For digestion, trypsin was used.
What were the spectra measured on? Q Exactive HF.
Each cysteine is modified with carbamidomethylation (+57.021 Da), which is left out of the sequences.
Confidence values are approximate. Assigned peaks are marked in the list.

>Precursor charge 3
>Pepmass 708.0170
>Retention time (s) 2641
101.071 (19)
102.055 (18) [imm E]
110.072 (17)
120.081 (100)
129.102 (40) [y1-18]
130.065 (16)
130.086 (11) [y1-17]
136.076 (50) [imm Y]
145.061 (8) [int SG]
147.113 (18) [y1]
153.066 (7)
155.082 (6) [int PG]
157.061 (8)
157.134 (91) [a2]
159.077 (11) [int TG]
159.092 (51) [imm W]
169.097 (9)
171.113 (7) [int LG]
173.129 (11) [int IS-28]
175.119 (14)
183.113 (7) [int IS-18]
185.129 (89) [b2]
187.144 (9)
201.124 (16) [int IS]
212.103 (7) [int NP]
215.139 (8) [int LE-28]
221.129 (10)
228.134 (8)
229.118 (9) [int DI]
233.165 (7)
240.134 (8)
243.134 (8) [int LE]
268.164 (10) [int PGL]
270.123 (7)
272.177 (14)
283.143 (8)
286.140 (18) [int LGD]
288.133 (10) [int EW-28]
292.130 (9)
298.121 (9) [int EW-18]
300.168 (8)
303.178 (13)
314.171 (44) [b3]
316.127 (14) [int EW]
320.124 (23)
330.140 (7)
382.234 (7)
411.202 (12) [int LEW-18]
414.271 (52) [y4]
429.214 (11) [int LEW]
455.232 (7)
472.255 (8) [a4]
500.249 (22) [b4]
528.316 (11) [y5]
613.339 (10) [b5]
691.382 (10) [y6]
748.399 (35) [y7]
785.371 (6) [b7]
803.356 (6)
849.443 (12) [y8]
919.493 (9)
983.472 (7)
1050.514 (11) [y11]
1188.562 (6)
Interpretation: ALEWLGDISSGGSTGYNPGLK
Conf.: 99%
Modified residues: none; Error: -4.1 ppm; Precursor neutral mass: 2121.029 Da; Residues whose order the peaks leave open: A1-L2, G6-D7, I8-S10, G11-S13, P18-L20